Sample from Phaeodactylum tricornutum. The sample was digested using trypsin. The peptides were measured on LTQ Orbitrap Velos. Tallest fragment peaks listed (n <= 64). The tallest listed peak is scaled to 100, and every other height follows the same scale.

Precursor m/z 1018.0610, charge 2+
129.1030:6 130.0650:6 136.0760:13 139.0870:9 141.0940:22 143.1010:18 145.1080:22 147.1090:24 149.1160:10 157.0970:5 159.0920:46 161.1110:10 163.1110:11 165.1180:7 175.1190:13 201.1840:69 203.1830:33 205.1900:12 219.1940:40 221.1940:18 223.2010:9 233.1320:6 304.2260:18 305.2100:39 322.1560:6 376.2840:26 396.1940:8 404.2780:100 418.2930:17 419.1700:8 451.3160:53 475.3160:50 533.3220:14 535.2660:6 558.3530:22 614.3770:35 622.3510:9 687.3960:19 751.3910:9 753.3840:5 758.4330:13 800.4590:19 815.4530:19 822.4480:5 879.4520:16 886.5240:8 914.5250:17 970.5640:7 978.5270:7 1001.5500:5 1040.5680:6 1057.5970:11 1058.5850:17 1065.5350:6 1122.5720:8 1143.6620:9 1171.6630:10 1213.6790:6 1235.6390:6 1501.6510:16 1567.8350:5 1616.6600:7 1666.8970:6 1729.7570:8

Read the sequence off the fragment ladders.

Precursor at m/z 1018.0610 and 2+, hence neutral mass 2034.107 Da.

y series from the C-terminal end, starting value H2O + H+ (19.018):
y1 451.3160: +432.2982 = K(+304.21)
y2 614.3770: +163.0610 = Y
y3 800.4590: +186.0820 = W
y5 970.5640: +170.1050 = a gap that fits A + V, or G + L/I (order open)
y6 1057.5970: +87.0330 = S
y? 1213.6790: +156.0820 = a gap that fits R, or G + V (order open)
How far from the last y ion to MH+? 821.44 = a gap that this step does not resolve

b series (read from the N-terminus; start 1.007, a proton):
b1 404.2780: +403.2707 = V with the terminal +304.21
b2 475.3160: +71.0380 = A
b3 622.3510: +147.0350 = M(+15.99)
b4 751.3910: +129.0400 = E
b? 879.4520: +128.0610 = a gap that fits Q, or A + G (order open)
b? 978.5270: +99.0750 = V
b? 1122.5720: +144.0450 = a gap that fits G + S (order open)
b? 1235.6390: +113.0670 = L/I
What is left from the last b ion to MH+ less water: 781.47 = a gap that this step does not resolve

Joining the ladders at b 751.3910 and y 1213.6790: 71.05 = A
Joining the ladders at b 879.4520 and y 1213.6790: 57.01 = G
Joining the ladders at b 1122.5720 and y 970.5640: 57.01 = G

Sequence matched: [iTRAQ8plex]-VAM[Oxidation]EAGVSGLWYK[iTRAQ8plex] (theoretical mass 2034.107 Da). The mass differences alone cannot distinguish L from I.

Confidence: firm
Matched peaks:
404.28,b1
451.32,y1
475.32,b2
159.09,Imm-W
305.21,intact tag
614.38,y2
376.28,a1
558.35,b3-CH4SO
815.45,b6-CH4SO
800.46,y3
687.40,b4-CH4SO
914.53,b7-CH4SO
879.45,b6
136.08,Imm-Y
758.43,b5-CH4SO
1057.60,y6
1171.66,b10-CH4SO
751.39,b4
622.35,b3
1122.57,b9
970.56,y5
978.53,b7
1213.68,y8
1040.57,y6-NH3
1065.54,b8
1235.64,b10
129.10,internal GV-CO
157.10,internal GV
1567.84,y12-CH4SO
1001.55,b8-CH4SO